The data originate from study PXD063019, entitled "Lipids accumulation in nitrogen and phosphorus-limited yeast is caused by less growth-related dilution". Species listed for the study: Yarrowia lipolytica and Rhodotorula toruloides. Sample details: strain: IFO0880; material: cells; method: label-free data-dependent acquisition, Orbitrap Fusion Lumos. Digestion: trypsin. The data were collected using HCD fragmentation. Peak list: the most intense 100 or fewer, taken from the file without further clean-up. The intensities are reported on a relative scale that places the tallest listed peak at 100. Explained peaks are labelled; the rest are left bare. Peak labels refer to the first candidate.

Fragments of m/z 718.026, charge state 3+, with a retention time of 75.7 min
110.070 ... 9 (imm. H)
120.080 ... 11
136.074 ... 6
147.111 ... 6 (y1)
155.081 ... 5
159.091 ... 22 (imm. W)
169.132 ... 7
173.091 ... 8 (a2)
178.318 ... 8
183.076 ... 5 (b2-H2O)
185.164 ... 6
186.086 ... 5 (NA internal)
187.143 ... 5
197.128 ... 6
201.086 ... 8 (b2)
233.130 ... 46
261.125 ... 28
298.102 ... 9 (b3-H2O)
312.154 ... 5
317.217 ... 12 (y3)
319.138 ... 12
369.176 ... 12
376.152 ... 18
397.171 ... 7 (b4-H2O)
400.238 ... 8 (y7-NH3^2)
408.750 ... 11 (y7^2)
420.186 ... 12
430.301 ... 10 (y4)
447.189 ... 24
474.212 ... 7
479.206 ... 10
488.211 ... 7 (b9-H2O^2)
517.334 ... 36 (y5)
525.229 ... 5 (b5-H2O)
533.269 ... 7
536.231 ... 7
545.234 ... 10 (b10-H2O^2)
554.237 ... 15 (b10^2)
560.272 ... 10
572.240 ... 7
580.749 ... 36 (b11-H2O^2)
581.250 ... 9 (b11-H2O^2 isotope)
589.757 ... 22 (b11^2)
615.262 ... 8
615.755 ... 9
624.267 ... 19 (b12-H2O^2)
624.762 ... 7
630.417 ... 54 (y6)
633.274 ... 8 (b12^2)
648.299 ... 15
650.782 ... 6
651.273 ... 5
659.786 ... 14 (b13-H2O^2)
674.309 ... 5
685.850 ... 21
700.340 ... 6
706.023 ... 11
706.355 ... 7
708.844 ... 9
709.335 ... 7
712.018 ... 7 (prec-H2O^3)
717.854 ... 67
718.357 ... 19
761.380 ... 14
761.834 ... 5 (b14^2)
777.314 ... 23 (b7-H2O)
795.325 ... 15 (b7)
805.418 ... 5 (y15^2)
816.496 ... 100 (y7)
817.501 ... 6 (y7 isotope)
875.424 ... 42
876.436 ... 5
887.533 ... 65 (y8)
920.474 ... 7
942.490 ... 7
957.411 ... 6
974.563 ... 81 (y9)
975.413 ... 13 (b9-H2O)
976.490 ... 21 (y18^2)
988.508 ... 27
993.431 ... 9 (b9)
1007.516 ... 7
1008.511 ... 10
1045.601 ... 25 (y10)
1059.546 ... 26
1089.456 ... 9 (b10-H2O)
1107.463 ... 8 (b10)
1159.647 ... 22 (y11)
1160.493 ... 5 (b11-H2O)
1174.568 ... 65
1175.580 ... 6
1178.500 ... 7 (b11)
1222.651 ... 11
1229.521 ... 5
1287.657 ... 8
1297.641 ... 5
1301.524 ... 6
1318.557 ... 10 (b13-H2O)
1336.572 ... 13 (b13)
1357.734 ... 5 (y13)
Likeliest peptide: EADVQHDPTNASAWLSLGLK
Probability: 0.99
Also possible: none close
Formula: C94H146N26O32
Cleavages seen: 13 of 19
Neutral mass: 2151.056 Da